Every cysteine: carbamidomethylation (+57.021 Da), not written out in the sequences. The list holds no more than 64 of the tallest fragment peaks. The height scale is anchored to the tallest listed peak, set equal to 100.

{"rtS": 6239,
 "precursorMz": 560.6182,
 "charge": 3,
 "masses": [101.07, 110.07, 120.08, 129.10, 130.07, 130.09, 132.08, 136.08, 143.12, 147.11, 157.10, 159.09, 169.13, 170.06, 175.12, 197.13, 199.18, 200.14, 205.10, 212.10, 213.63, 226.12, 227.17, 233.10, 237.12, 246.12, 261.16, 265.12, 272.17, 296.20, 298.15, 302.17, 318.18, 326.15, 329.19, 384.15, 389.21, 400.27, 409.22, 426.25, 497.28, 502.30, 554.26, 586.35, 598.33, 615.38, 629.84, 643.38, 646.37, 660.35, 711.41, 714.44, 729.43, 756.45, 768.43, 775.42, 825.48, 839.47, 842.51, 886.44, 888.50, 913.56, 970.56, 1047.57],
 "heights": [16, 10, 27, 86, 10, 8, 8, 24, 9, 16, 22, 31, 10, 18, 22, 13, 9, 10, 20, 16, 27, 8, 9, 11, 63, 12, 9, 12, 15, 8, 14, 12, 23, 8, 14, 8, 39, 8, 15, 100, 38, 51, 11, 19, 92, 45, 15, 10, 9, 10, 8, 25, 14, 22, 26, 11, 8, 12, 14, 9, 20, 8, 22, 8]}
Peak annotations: 147.11 (y1) | 261.16 (y2) | 318.18 (y3) | 389.21 (y4) | 502.30 (y5) | 615.38 (y6) | 714.44 (y7) | 842.51 (y8) | 913.56 (y9) | 265.12 (b2) | 129.10 (y1-H2O) | 130.09 (y1-NH3) | 825.48 (y8-NH3) | 237.12 (a2) | 101.07 (immonium Q) | 136.08 (immonium Y) | 159.09 (immonium W)
Top hit: TYSWDNAQVILAGNK
Confidence: 99%
PTMs: none
Chemical formula: C75H114N20O24
Monoisotopic mass: 1678.8315 Da
Mass error: +0.8 ppm
Matched intensity: 37%
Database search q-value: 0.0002
Stretches of unproven order: T1-Y2, S3-N6
Likely co-fragmented peptide: AKPVVSFIAGITAPPGR/3 at m/z 561.00, with 175.12 (y1) | 200.14 (b2) | 329.19 (y3) | 426.25 (y4) | 497.28 (y5) | 598.33 (y6) | 711.41 (y7) | 729.43 (b7) | 768.43 (y8) | 839.47 (y9)

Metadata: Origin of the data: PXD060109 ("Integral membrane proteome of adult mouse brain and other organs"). The material is from Mus musculus. The sample: genotype: wild type; material: forebrain; extract: integral membrane fraction (carbonate-extracted); time: adult. Proteins were digested with trypsin.